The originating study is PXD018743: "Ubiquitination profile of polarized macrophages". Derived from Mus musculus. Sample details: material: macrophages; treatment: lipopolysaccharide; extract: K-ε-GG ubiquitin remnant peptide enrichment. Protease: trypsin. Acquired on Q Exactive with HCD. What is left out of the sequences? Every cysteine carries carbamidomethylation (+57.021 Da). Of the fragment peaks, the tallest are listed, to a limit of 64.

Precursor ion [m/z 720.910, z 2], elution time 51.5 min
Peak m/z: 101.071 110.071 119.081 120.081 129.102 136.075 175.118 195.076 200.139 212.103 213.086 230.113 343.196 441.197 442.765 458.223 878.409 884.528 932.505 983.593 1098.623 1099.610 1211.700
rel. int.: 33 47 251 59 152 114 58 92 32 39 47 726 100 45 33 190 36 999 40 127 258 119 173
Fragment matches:
- 175.118: y1
- 884.528: y7
- 442.765: y7²⁺
- 983.593: y8
- 1098.623: y9
- 1211.700: y10
- 230.113: b2
- 343.196: b3
- 458.223: b4
- 212.103: b2-H2O
- 213.086: b2-NH3
- 441.197: b4-NH3
- 101.071: imm(Q)
Sequence: TQIDVPLSLK[GG]GR
Match confidence: 90%
Modifications: a diglycine remnant of ubiquitin on K10 | Chemical formula: C62H109N19O20 | Share of listed intensity explained: 75% | Backbone bonds with an ion: 5 of 11 | From protein: Receptor-interacting serine/threonine-protein kinase 1 (Ripk1, Q60855) | Position in protein: 106-117 | Taxon: Mus musculus | Neutral mass: 1439.805 Da | Residues whose order the peaks leave open: T1-Q2, P6-G11